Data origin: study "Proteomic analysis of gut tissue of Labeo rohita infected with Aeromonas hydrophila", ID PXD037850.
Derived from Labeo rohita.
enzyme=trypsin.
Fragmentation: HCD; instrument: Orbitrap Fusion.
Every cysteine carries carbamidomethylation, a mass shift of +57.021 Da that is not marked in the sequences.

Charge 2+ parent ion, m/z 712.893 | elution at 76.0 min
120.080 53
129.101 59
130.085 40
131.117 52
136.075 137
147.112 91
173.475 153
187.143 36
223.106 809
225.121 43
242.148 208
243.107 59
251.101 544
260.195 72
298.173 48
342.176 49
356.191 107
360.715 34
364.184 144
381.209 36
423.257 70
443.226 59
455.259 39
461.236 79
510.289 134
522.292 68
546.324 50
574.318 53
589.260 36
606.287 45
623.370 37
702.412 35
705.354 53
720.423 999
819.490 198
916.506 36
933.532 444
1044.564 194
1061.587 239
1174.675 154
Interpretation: SYLQNVPLSYLK - confident, 99%
Modifications: none
Molecular formula: C67H105N15O19
Calculated monoisotopic mass: 1423.7711 Da
Share of listed intensity explained: 92%
Taxon: Labeo rohita
Observed mass: 1423.771 Da
Order not fixed by the main ion series: S1-Y2
Ions assigned: 720.423 [y6+], 223.106 [a2+], 251.101 [b2+], 933.532 [y8+], 1061.587 [y9+], 242.148 [int LQ], 819.490 [y7+], 1044.564 [y9-NH3+], 1174.675 [y10+], 364.184 [b3+], 136.075 [Imm-Y], 510.289 [y4+], 356.191 [int LQN], 147.112 [y1+], 461.236 [int PLSY], 260.195 [y2+], 423.257 [y3+], 522.292 [y9-H2O++], 129.101 [y1-H2O+], 243.107 [int QN], 574.318 [int PLSYL], 705.354 [b6+], 342.176 [int QNV], 298.173 [int PLS], 606.287 [b5+], 130.085 [y1-NH3+], 455.259 [int LQNV], 623.370 [y5+], 589.260 [b5-NH3+], 916.506 [y8-NH3+], 702.412 [y6-H2O+], 360.715 [y6++]